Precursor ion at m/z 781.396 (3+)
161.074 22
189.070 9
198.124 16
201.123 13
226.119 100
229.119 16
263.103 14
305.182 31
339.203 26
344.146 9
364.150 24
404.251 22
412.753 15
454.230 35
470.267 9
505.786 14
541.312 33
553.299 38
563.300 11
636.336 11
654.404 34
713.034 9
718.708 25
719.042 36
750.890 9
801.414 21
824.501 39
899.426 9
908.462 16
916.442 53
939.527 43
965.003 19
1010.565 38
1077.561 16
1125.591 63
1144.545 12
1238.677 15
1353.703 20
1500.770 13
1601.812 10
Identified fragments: 305.182 y3 +SAK; 404.251 y4 +V; 541.312 y5 +H; 824.501 y8 +GIL; 412.753 y8(2+); 939.527 y9 +D; 470.267 y9(2+); 1010.565 y10 +A; 505.786 y10(2+); 1125.591 y11 +D; 563.300 y11(2+); 1238.677 y12 +I; 1353.703 y13 +D; 1500.770 y14 +F; 750.890 y14(2+); 1601.812 y15 +T; 801.414 y15(2+); 908.462 y17(2+) +DV; 965.003 y18(2+) +I; 1077.561 y20(2+) +PQ; 718.708 y20(3+); 189.070 b2 +GM; 201.123 y2-NH3; 161.074 a2; 198.124 internal-PQ-CO; 226.119 internal-PQ; 229.119 internal-ID; 263.103 internal-FD; 339.203 internal-PQI; 344.146 internal-DID; 364.150 internal-TFD; 454.230 internal-PQID; 553.299 internal-PQIDV; 719.042 y20(3+) M+1
Match: GMPQIDVTFDIDADGILHVSAK
Chance of being right: 99%
Modifications: none
Molecular formula: C103H164N26O34S
Theoretical neutral mass: 2341.1624 Da
Matched intensity: 87%
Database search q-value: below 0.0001
Protein match: Chaperone protein DnaK (dnaK, Q7N8Y4)
Protein positions: 468-489
Species: Photorhabdus laumondii
Order not fixed by the main ion series: G1-M2, P3-Q4, D6-V7, G15-L17, S20-K22

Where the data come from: The sample analysed here came from Photorhabdus laumondii. Proteins were subjected to digestion with trypsin. Mass spectrometer used: Q Exactive.